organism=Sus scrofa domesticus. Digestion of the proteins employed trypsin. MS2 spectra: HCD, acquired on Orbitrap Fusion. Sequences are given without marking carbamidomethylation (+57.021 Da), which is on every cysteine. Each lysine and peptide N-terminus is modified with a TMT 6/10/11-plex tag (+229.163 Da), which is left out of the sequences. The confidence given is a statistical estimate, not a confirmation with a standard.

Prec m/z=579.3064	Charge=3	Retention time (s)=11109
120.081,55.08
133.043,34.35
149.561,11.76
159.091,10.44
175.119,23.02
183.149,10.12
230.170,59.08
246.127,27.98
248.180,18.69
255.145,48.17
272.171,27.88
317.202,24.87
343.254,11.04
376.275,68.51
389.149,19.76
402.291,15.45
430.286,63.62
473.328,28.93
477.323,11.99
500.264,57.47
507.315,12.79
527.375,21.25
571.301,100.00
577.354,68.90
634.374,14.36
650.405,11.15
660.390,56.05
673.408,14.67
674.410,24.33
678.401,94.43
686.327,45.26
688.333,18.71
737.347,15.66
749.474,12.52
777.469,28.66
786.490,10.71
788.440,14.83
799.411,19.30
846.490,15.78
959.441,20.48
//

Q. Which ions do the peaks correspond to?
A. y1 +R = 175.12 | y2 +P = 272.17 | y4 +PM = 500.26 | y5 +A = 571.30 | y6 +D = 686.33 | y7 +L = 799.41 | y8 +C = 959.44 | b1 +S = 317.20 | b2 +I = 430.29 | b3 +F = 577.35 | b4 +T = 678.40 | b5 +V = 777.47 | y2-NH3 = 255.15 | b4-H2O = 660.39 | a2 = 402.29 | a4 = 650.41 | a5 = 749.47 | int. CLD = 389.15 | immonium F = 120.08 | immonium C(cam) = 133.04 | whole tag = 230.17

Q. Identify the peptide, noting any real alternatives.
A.
1) SIFTVCLDAPMPR	99%

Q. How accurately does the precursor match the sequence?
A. Calculated m/z: 579.3073; error: -1.5 ppm.

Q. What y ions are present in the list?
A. y1, y2, y4, y5, y6, y7 and y8.

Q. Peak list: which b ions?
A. b1, b2, b3, b4 and b5.

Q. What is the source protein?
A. Carnitine O-acetyltransferase (CRAT, A0A287A2X3), residues 401 to 413; the same sequence is also encoded elsewhere (other genes: 15).